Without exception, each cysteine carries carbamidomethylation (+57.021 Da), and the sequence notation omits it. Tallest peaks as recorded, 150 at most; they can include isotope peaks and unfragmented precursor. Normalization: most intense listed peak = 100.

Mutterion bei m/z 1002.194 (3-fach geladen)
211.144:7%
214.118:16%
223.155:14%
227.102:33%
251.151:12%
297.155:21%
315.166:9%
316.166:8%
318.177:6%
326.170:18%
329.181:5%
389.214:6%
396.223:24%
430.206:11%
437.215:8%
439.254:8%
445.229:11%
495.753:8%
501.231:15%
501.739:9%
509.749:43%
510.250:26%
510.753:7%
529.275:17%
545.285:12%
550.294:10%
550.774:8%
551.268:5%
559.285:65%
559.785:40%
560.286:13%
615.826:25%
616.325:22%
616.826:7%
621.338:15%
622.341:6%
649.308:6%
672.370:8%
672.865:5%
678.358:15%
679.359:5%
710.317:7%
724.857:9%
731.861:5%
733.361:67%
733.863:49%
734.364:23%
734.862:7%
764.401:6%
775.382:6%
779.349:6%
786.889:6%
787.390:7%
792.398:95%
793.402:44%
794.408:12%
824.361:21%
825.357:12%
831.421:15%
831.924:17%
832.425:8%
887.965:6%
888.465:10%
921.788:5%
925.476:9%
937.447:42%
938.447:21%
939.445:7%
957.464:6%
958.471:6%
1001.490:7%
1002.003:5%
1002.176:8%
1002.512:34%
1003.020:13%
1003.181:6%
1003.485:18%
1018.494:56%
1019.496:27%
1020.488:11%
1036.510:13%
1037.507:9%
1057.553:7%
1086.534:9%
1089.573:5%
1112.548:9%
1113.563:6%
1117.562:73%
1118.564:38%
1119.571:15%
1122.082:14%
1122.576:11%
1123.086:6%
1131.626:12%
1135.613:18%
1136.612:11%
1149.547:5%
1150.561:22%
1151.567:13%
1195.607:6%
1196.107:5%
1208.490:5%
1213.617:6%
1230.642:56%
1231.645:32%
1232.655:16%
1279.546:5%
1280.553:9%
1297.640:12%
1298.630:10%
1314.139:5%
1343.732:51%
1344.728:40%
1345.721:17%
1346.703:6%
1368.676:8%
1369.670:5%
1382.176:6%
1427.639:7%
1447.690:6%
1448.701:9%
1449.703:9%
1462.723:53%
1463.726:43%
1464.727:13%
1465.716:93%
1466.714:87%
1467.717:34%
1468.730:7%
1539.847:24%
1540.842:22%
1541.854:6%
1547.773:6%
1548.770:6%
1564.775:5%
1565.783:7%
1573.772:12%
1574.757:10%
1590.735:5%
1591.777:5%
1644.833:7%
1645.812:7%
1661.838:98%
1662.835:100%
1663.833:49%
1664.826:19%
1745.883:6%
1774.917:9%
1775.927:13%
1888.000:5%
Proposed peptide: HIADLAGNPEVILPVPAFNVIN[Ammonia-loss]GGSHAGNK (confidence 0.40) / HIADLAGNPEVILPVPAFNVINGGSHAGN[Ammonia-loss]K (confidence 0.10) / something else (confidence 0.50)
Observed mass: 3003.560 Da
Explained peaks (top candidate): 1662.835 [y17 isotope] | 1661.838 [y17] | 792.398 [b8] | 1465.716 [y15] | 1466.714 [y15 isotope] | 1117.562 [b11] | 733.361 [y15++] | 559.285 [b11++] | 1230.642 [b12] | 1018.494 [b10] | 1343.732 [b13] | 733.863 [y15++ isotope] | 1663.833 [y17 2nd isotope] | 793.402 [b8 isotope] | 509.749 [b10++] | 937.447 [y10] | 1344.728 [b13 isotope] | 559.785 [b11++ isotope] | 1118.564 [b11 isotope] | 1467.717 [y15 2nd isotope] | 227.102 [int PE] | 1231.645 [b12 isotope] | 1019.496 [b10 isotope] | 510.250 [b10++ isotope] | 615.826 [b12++] | 1539.847 [b15] | 734.364 [y15++ 2nd isotope] | 1150.561 [y12] | 616.325 [b12++ isotope] | 1540.842 [b15 isotope] | 938.447 [y10 isotope] | 824.361 [y9] | 1664.826 [y17 3rd isotope] | 326.170 [int PEV] | 1345.721 [b13 2nd isotope] | 831.924 [y17++ isotope] | 529.275 [int PAFNV] | 214.118 [int NV] | 1232.655 [b12 2nd isotope] | 621.338 [b6] | 831.421 [y17++] | 678.358 [b7] | 1119.571 [b11 2nd isotope] | 501.231 [b10-NH3++] | 223.155 [a2] | 1036.510 [y11] | 560.286 [b11++ 2nd isotope] | 1775.927 [y18 isotope] | 1151.567 [y12 isotope] | 825.357 [y9 isotope] | 1297.640 [y13] | 251.151 [b2] | 794.408 [b8 2nd isotope] | 430.206 [int PAFN] | 445.229 [b9++] | 550.294 [b5] | 888.465 [y18++ isotope] | 1448.701 [y15-NH3] | 1449.703 [y15-NH3 isotope] | 1037.507 [y11 isotope] | 1774.917 [y18] | 724.857 [y15-NH3++] | 672.370 [b13++] | 550.774 [b11-NH3++] | 316.166 [int PAF] | 832.425 [y17++ 2nd isotope] | 1368.676 [y14] | 439.254 [int PEVI] | 437.215 [b4] | 1644.833 [y17-NH3] | 1565.783 [y16 isotope] | 510.753 [b10++ 2nd isotope] | 734.862 [y15++ 3rd isotope] | 1468.730 [y15 3rd isotope] | 211.144 [int LP] | 939.445 [y10 2nd isotope] | 616.826 [b12++ 2nd isotope] | 710.317 [y8-NH3] | 887.965 [y18++] | 622.341 [b6 isotope] | 764.401 [a8] | 318.177 [y3] | 775.382 [b8-NH3] | 1548.770 [y16-NH3 isotope] | 1541.854 [b15 2nd isotope] | 1447.690 [y15-H2O] | 1547.773 [y16-NH3] | 1213.617 [b12-NH3] | 649.308 [y13++] | 389.214 [y4] | 1564.775 [y16] | 679.359 [b7 isotope] | 1888.000 [y19] | 1089.573 [a11] | 1369.670 [y14 isotope]

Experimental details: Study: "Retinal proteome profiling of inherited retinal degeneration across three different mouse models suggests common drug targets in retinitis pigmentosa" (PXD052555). organism=Mus musculus. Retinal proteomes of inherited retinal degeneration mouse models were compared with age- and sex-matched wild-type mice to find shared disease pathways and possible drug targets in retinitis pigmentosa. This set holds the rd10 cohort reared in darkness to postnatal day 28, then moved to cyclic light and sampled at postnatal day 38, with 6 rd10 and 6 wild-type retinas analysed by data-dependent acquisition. Digestion was done with trypsin. Acquisition: HCD on Q Exactive.